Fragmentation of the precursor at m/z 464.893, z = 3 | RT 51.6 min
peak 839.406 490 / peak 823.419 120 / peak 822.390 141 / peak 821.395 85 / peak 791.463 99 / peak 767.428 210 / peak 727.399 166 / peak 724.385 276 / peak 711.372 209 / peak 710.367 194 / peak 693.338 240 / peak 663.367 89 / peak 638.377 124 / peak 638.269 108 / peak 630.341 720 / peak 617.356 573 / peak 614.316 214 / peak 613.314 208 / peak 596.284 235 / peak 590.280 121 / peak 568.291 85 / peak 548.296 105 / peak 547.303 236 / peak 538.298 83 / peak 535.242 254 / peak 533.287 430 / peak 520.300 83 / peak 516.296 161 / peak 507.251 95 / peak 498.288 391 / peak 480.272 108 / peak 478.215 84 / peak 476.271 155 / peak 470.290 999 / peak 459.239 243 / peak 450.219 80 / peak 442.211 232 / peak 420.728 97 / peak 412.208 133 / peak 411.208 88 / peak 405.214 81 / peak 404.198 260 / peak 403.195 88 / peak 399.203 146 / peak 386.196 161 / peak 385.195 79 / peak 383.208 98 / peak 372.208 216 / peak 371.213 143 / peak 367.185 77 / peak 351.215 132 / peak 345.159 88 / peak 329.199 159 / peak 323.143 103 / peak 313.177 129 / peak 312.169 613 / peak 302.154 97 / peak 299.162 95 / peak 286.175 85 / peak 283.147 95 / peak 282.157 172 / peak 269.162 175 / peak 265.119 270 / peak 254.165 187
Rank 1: SMKGMMPPGFPGR, firm, 99%
Elemental formula: C60H97N17O15S3 | Theoretical neutral mass: 1391.6512 Da | Explained intensity: 30% | Backbone bonds with an ion: 7 of 12 | Precursor neutral mass: 1391.657 Da
Ion assignments: 329.199 [y3], 476.271 [y4], 533.287 [y5], 630.341 [y6], 727.399 [y7], 404.198 [b4], 535.242 [b5], 312.169 [y3-NH3], 459.239 [y4-NH3], 613.314 [y6-NH3], 710.367 [y7-NH3], 386.196 [b4-H2O], 302.154 [int PGF], 399.203 [int PPGF]

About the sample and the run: Proteolysis: trypsin.